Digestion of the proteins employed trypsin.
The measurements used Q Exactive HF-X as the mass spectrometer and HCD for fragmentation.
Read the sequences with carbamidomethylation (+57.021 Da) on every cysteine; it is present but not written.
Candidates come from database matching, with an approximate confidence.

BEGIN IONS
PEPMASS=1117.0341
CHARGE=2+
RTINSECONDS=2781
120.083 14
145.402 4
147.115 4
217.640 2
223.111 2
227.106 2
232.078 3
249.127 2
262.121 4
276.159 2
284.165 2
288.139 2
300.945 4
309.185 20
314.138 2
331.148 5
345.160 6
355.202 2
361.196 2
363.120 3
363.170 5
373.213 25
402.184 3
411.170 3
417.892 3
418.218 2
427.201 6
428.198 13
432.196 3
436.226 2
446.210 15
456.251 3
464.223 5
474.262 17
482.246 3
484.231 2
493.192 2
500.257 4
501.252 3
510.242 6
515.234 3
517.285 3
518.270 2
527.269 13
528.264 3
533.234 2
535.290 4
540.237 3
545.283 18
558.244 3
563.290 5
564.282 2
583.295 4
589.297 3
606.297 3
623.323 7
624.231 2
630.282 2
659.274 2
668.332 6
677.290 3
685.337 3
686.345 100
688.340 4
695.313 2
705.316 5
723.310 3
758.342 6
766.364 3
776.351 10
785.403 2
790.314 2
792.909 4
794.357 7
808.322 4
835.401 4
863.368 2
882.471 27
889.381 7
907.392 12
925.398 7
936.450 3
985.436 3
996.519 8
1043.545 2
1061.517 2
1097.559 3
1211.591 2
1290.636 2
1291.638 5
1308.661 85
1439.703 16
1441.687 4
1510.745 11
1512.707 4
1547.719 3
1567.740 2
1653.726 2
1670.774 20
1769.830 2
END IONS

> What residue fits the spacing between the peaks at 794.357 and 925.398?
The step is 131.041; methionine (M) has residue mass 131.040 and matches it.

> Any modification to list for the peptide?
No, nothing to report.

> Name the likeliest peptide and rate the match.
GGFTTVCAMPNTNPVPDTPEK
Estimated probability: 0.99

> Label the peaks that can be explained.
- 120.08: immonium F
- 147.12: y1
- 227.11: PE internal
- 232.08: CA internal
- 249.13: FT internal
- 262.12: b3
- 276.16: y2
- 314.14: PDT internal
- 331.15: VCA internal
- 345.16: b4-18
- 355.20: y3-18
- 363.12: CAM internal
- 363.17: b4
- 373.21: y3
- 427.20: PNTN internal
- 432.20: TVCA internal
- 436.23: a5
- 446.21: b5-18
- 456.25: y4-18
- 464.22: b5
- 474.26: y4
- 535.29: a6
- 540.24: PDTPE internal
- 545.28: b6-18
- 563.29: b6
- 589.30: y5
- 606.30: y11^2+
- 623.32: PNTNPV internal
- 668.33: y6-18
- 686.35: y6
- 705.32: b7-18
- 766.36: a8
- 776.35: b8-18
- 785.40: y7
- 794.36: b8
- 882.47: y8
- 907.39: b9-18
- 925.40: b9
- 996.52: y9
- 1097.56: y10
- 1211.59: y11
- 1290.64: y12-18
- 1291.64: y12-17
- 1308.66: y12
- 1439.70: y13
- 1510.75: y14
- 1547.72: b15
- 1653.73: y15-17
- 1670.77: y15
- 1769.83: y16

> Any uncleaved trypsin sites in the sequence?
There are none.

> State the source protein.
Dihydroorotase (pyrC, A0AAW8RA82, Carnobacterium divergens), residues 86 to 106.